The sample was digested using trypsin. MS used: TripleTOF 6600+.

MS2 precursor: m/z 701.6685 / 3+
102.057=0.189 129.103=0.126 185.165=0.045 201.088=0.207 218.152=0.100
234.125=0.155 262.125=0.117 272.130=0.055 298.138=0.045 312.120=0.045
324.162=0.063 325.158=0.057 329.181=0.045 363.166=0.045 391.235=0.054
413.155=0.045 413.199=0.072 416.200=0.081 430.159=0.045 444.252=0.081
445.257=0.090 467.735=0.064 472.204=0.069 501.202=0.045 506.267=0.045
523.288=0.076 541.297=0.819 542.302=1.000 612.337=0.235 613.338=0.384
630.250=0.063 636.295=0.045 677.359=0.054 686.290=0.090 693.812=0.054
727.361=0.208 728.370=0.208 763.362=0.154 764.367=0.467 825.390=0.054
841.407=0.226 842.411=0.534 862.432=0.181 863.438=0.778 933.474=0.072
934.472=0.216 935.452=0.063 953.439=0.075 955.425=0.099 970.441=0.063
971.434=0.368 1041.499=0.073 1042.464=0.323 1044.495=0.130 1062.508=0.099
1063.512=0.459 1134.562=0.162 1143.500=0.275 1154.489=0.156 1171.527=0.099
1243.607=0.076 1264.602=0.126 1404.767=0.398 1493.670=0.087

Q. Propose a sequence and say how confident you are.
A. KYVDEQVAEAENDAPPEAK
Match probability: 0.99

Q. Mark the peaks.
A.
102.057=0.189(?) 129.103=0.126(y1-H2O) 185.165=0.045(?) 201.088=0.207(?) 218.152=0.100(y2)
234.125=0.155(?) 262.125=0.117(?) 272.130=0.055(?) 298.138=0.045(?) 312.120=0.045(?)
324.162=0.063(?) 325.158=0.057(?) 329.181=0.045(y3-H2O) 363.166=0.045(?) 391.235=0.054(b3)
413.155=0.045(?) 413.199=0.072(?) 416.200=0.081(?) 430.159=0.045(int(AEND)) 444.252=0.081(y4)
445.257=0.090(?) 467.735=0.064(?) 472.204=0.069(int(VDEQ)) 501.202=0.045(?) 506.267=0.045(b4)
523.288=0.076(y5-H2O) 541.297=0.819(y5) 542.302=1.000(?) 612.337=0.235(y6) 613.338=0.384(?)
630.250=0.063(?) 636.295=0.045(?) 677.359=0.054(?) 686.290=0.090(?) 693.812=0.054(?)
727.361=0.208(y7) 728.370=0.208(?) 763.362=0.154(b6) 764.367=0.467(?) 825.390=0.054(?)
841.407=0.226(y8) 842.411=0.534(?) 862.432=0.181(b7) 863.438=0.778(?) 933.474=0.072(b8)
934.472=0.216(?) 935.452=0.063(?) 953.439=0.075(y9-NH3) 955.425=0.099(?) 970.441=0.063(y9)
971.434=0.368(?) 1041.499=0.073(y10) 1042.464=0.323(?) 1044.495=0.130(b9-H2O) 1062.508=0.099(b9)
1063.512=0.459(?) 1134.562=0.162(?) 1143.500=0.275(?) 1154.489=0.156(?) 1171.527=0.099(?)
1243.607=0.076(?) 1264.602=0.126(?) 1404.767=0.398(?) 1493.670=0.087(?)